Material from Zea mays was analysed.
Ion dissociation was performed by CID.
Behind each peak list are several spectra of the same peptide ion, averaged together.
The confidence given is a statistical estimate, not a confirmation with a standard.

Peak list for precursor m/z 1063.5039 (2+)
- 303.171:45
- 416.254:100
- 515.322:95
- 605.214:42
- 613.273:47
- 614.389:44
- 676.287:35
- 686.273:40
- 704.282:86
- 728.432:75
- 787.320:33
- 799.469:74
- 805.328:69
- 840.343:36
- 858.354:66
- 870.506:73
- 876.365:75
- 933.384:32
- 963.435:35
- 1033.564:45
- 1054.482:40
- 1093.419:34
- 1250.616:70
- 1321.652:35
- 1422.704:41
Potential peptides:
  SIEDC[Carbamidomethyl]VTAGC[Carbamidomethyl]YAANVVIQR, confident
Calculated mass: 2124.9932 Da
Identified fragments:
y3: 416.254
y4: 515.322
b6: 704.282
y6: 728.432
b8: 876.365
y7: 799.469
y8: 870.506
y11: 1250.616
b7: 805.328
b8-H2O: 858.354
y2: 303.171
y9: 1033.564
y5: 614.389
b5: 605.214
y13: 1422.704
p-H2O^2: 1054.482
b6-H2O: 686.273
y17^2: 963.435
a6: 676.287
y12: 1321.652
b10: 1093.419
b7-H2O: 787.320
b9: 933.384